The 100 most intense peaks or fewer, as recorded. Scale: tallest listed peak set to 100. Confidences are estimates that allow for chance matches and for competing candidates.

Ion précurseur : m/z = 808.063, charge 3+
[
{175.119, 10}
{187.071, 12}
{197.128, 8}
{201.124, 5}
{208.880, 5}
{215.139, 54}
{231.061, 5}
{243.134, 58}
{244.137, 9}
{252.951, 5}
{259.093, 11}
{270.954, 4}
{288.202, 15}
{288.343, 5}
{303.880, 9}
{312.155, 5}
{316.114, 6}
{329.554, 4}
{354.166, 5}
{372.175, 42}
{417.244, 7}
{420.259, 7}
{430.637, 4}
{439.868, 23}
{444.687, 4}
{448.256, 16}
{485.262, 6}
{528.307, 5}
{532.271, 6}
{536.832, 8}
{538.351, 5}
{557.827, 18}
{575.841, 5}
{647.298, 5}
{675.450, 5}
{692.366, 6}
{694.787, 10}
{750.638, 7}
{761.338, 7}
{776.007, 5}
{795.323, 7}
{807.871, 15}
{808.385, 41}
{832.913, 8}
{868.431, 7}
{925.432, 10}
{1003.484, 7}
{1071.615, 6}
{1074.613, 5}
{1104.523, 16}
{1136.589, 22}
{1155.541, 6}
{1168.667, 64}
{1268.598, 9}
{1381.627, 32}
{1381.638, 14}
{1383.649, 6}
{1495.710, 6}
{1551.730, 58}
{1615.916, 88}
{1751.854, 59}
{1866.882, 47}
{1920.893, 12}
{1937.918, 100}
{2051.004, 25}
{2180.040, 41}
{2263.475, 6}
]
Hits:
  LEEIADSLGINYTNKNDDELR: near certain
Elemental formula: C102H164N28O40
Calculated mass: 2421.1660 Da
Explained intensity: 57%
Cleavages seen: 16 of 20
Protein match: TatA subunit of twin-arginine targeting system (tatA2, A0A060HRH2)
Organism: Nitrososphaera viennensis
Peak identities: [(175.12, "y1"), (187.07, "internal-AD"), (201.12, "internal-SL"), (215.14, "a2"), (231.06, "internal-DD"), (243.13, "b2"), (244.14, "b2 isotope"), (259.09, "internal-EE"), (288.20, "y2"), (354.17, "b3-H2O"), (372.18, "b3"), (417.24, "y3"), (485.26, "b4"), (532.27, "y4"), (647.30, "y5"), (761.34, "y6"), (832.91, "y14^2+"), (925.43, "y16-NH3^2+"), (1003.48, "y8"), (1104.52, "y9"), (1381.64, "y11"), (1551.73, "y13"), (1751.85, "y15"), (1866.88, "y16"), (1920.89, "y17-NH3"), (1937.92, "y17"), (2051.00, "y18"), (2180.04, "y19")]

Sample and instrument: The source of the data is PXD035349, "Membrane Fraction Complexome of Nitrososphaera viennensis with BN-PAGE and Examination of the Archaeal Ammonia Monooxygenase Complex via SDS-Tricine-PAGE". Organism of origin: Nitrososphaera viennensis EN76. The sample: strain: EN76; material: membrane fraction; medium: freshwater medium with ammonium chloride and pyruvate; setting: continuous bioreactor culture; extract: n-dodecyl-beta-D-maltoside solubilised membrane proteins, gel bands. The proteins underwent trypsin digestion. Tandem mass spectra were obtained on Q Exactive HF. Processing: isotope clusters collapsed and converted to charge 1; other peaks left as measured.